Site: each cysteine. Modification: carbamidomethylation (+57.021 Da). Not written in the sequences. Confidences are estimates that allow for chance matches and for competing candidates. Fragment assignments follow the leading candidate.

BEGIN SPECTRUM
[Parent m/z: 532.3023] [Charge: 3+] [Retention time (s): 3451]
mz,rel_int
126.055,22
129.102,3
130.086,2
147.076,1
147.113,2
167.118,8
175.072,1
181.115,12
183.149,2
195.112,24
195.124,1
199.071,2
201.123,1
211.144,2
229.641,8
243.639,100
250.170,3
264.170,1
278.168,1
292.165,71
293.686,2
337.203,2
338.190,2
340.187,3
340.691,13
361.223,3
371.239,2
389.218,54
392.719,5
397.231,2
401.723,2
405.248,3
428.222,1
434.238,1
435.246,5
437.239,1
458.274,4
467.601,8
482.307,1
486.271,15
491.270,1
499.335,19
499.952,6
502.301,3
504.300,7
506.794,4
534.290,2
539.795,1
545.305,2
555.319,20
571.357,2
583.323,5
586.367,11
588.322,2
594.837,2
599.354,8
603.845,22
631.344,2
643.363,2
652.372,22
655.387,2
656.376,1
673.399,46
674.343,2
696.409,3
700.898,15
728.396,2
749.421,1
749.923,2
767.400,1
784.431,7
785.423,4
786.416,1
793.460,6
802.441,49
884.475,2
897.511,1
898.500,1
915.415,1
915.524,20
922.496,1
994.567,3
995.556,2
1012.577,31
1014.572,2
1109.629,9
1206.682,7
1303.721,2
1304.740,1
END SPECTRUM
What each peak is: y1+ +K at 147.11, y4+ +PRV at 499.34, y4++ at 250.17, y5+ +S at 586.37, y5++ at 293.69, y6+ +S at 673.40, y6++ at 337.20, y7+ +E at 802.44, y7++ at 401.72, y8+ +L at 915.52, y9+ +P at 1012.58, y9++ at 506.79, y10+ +P at 1109.63, y10++ at 555.32, y11+ +P at 1206.68, y11++ at 603.85, y12++ +P at 652.37, y13++ +P at 700.90, y13+++ at 467.60, y14++ +P at 749.42, y14+++ at 499.95, b2+ +PP at 195.11, b3+ +P at 292.17, b4+ +P at 389.22, b5+ +P at 486.27, b6+ +P at 583.32, b8+ +PL at 793.46, b9+ +E at 922.50, y1-H2O+ at 129.10, y1-NH3+ at 130.09, y4-NH3+ at 482.31, y6-H2O+ at 655.39, y6-NH3+ at 656.38, y7-H2O+ at 784.43, y7-H2O++ at 392.72, y8-H2O+ at 897.51, y8-NH3+ at 898.50, y9-H2O+ at 994.57, y9-NH3+ at 995.56, y11-H2O++ at 594.84, y12-H2O++ at 643.36, a2+ at 167.12, a3+ at 264.17, a4+ at 361.22, a5+ at 458.27, SS-CO internal at 147.08, SS internal at 175.07, PL-CO internal at 183.15, PL internal at 211.14, PLE internal at 340.19, PPPL internal at 405.25, SSPR internal at 428.22, PPLE internal at 437.24, PPPPL internal at 502.30, PPPLE internal at 534.29, PPPPPL internal at 599.35, PPPPLE internal at 631.34
Call: PPPPPPPLESSPRVK [99%]
Modified residues: none | Calculated mass: 1593.8879 Da | Error: -1.8 ppm | Share of listed intensity explained: 72% | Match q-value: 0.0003 | Precursor neutral mass: 1593.885 Da | Specificity: one end was not made by the enzyme | Order not fixed by the main ion series: P12-V14

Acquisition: Protease used: trypsin. Instrument: Orbitrap Exploris 480 (fragmentation by HCD).